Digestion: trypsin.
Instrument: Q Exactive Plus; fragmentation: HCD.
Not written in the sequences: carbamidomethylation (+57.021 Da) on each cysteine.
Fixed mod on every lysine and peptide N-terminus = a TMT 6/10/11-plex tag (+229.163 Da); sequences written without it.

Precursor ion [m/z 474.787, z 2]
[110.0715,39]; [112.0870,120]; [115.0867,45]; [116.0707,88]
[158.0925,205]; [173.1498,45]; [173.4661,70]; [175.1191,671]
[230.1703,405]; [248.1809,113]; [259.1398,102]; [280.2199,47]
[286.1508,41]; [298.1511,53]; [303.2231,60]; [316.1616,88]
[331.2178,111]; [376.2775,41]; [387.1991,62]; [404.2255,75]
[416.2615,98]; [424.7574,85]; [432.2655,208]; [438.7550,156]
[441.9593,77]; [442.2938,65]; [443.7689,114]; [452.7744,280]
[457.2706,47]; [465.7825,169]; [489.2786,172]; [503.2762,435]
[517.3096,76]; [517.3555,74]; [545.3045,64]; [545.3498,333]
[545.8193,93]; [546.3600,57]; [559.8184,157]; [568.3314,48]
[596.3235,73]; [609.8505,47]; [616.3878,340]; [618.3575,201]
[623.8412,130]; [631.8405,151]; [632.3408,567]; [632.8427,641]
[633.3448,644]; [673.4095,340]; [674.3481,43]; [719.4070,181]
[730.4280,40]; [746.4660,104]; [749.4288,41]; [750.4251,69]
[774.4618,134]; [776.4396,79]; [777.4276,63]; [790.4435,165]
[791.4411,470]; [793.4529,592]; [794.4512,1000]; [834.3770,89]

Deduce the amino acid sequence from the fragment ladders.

The precursor at m/z 474.787 with charge 2+ has a neutral mass of 947.559 Da.

y ladder from the C-terminus, baseline water + proton = 19.018:
y1 175.1191: +156.1013 = R
y? 404.2255: +229.1064 = a gap (could be Q + T, in either order)
y? 517.3096: +113.0841 = L/I
y? 618.3575: +101.0479 = T
Subtracting the last y ion from MH+: 330.21 = T with the terminal +229.16

Beginning at a proton (1.007), read the b ions from the N-terminus:
b1 331.2178: +330.2105 = T with the terminal +229.16
b2 432.2655: +101.0477 = T
b3 545.3498: +113.0843 = L/I
b4 616.3878: +71.0380 = A
b5 673.4095: +57.0217 = G
b6 774.4618: +101.0523 = T
Interval from the last b ion to the full peptide (MH+ less H2O): 156.09 = R

Peptide match TTIAGTR; calc. mass 947.560 Da. Note that the steps do not separate L from I.

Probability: 99%
Marked peaks:
| m/z | ion |
|---|---|
| 175.1191 | y1 |
| 404.2255 | y4 |
| 517.3096 | y5 |
| 618.3575 | y6 |
| 331.2178 | b1 |
| 432.2655 | b2 |
| 545.3498 | b3 |
| 616.3878 | b4 |
| 673.4095 | b5 |
| 774.4618 | b6 |
| 158.0925 | y1-17 |
| 259.1398 | y2-17 |
| 316.1616 | y3-17 |
| 387.1991 | y4-17 |
| 303.2231 | a1 |
| 517.3555 | a3 |
| 746.4660 | a6 |
| 465.7825 | precursor-18^2 |
| 112.0870 | R-17 immonium |
| 230.1703 | cleaved tag |
Likely also present: KCEELQR (3+), giving y3 416.2615, y4 545.3045, y5 674.3481, y6 834.3770